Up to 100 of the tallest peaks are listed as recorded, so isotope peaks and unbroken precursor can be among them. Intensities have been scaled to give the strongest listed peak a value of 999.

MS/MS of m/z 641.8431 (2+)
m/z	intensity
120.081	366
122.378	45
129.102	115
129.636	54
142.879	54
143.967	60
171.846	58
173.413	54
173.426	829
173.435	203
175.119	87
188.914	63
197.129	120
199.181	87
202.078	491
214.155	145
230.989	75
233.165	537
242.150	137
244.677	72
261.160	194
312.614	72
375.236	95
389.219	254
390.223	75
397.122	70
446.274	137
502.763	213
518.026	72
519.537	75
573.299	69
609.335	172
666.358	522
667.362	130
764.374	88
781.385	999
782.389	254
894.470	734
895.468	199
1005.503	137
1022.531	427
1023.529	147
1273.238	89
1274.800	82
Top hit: FLQLN[Deamidated]GYAVTR
Assignment confidence: 0.99
Calculated mass: 1281.6717 Da
Error: -0.1 ppm
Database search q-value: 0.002
From protein: Ryanodine receptor 1 (ryr1b, A0ABM3FC04)
Position in protein: 2963-2973
Organism: Salmo salar
Fragment ions: 120.081 is imm(F), 175.119 is y1+, 214.155 is internal-LQ-CO, 233.165 is a2+, 242.150 is internal-LQ, 261.160 is b2+, 375.236 is y3+, 389.219 is b3+, 390.223 is b3+ isotope, 446.274 is y4+, 502.763 is y9-H2O++, 609.335 is y5+, 666.358 is y6+, 667.362 is y6+ isotope, 781.385 is y7+, 782.389 is y7+ isotope, 894.470 is y8+, 895.468 is y8+ isotope, 1005.503 is y9-NH3+, 1022.531 is y9+, 1023.529 is y9+ isotope

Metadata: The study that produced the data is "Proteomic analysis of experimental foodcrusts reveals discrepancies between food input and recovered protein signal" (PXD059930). The proteins underwent trypsin digestion. The peptide ions were fragmented by HCD; the mass spectrometer was Orbitrap Fusion.